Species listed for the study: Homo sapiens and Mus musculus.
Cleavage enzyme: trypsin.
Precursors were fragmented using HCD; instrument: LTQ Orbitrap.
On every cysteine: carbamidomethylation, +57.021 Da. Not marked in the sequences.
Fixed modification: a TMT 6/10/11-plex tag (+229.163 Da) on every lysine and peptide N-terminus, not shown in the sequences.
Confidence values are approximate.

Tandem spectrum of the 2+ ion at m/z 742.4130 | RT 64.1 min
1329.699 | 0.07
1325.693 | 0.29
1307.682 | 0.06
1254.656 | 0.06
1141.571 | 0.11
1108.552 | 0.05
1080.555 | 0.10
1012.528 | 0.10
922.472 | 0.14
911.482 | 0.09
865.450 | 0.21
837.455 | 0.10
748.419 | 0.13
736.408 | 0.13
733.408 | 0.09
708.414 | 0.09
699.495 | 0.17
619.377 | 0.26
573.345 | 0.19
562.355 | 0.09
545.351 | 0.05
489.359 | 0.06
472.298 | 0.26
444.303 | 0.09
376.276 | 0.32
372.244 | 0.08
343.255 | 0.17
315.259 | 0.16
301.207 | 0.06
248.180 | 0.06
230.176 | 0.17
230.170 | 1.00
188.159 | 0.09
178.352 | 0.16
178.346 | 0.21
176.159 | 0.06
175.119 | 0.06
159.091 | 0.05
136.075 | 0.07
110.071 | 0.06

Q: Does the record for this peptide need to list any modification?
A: No, there is none to report.

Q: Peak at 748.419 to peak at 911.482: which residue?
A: Measured gap 163.063 versus residue mass 163.063: a match to tyrosine (Y).

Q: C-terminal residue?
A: That is lysine (K).

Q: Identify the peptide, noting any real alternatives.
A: {"LETYEGWK": "confident, 99%"}

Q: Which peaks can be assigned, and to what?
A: 136.075: imm Y | 159.091: imm W | 230.170: tag ion | 315.259: a1+ | 343.255: b1+ | 376.276: y1+ | 444.303: a2+ | 472.298: b2+ | 545.351: a3+ | 562.355: y2+ | 573.345: b3+ | 619.377: y3+ | 708.414: a4+ | 733.408: precursor-H2O++ | 736.408: b4+ | 748.419: y4+ | 837.455: a5+ | 865.450: b5+ | 911.482: y5+ | 922.472: b6+ | 1012.528: y6+ | 1080.555: a7+ | 1108.552: b7+ | 1141.571: y7+